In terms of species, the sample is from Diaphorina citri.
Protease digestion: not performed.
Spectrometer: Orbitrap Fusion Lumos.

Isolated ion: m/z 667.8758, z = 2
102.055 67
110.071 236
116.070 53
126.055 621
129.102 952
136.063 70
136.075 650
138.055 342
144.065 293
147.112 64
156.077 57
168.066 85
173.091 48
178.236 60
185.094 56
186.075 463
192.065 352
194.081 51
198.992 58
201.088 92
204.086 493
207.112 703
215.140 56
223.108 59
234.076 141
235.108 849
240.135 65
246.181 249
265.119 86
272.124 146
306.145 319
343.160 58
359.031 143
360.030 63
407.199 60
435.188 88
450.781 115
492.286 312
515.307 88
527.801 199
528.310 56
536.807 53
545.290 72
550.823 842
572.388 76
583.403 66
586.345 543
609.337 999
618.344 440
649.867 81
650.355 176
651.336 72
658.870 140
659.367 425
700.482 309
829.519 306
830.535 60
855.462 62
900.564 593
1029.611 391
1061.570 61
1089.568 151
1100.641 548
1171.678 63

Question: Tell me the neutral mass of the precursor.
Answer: Subtract 1.00728 from the m/z and multiply the result by 2: 1333.737 Da.

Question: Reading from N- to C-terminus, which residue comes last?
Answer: V, valine.

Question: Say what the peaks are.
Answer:
* 246.181 = y2 +KV
* 572.388 = y5 +RGL
* 700.482 = y6 +K
* 829.519 = y7 +E
* 900.564 = y8 +A
* 450.781 = y8(2+)
* 1029.611 = y9 +E
* 515.307 = y9(2+)
* 1100.641 = y10 +A
* 550.823 = y10(2+)
* 1171.678 = y11 +A
* 586.345 = y11(2+)
* 235.108 = b2 +YA
* 306.145 = b3 +A
* 435.188 = b4 +E
* 1089.568 = b10
* 545.290 = b10(2+)
* 609.337 = b11(2+) +K
* 207.112 = a2
* 1061.570 = a10
* 658.870 = precursor-H2O(2+)
* 659.367 = precursor-NH3(2+)
* 173.091 = int AE-CO
* 201.088 = int AE
* 272.124 = int AAE
* 343.160 = int AAEA
* 102.055 = immonium E
* 136.075 = immonium Y

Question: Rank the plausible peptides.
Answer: YAAEAEKRGLKV
Confidence: 99%

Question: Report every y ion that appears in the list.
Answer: y2, y5, y6, y7, y8, y9, y10 and y11.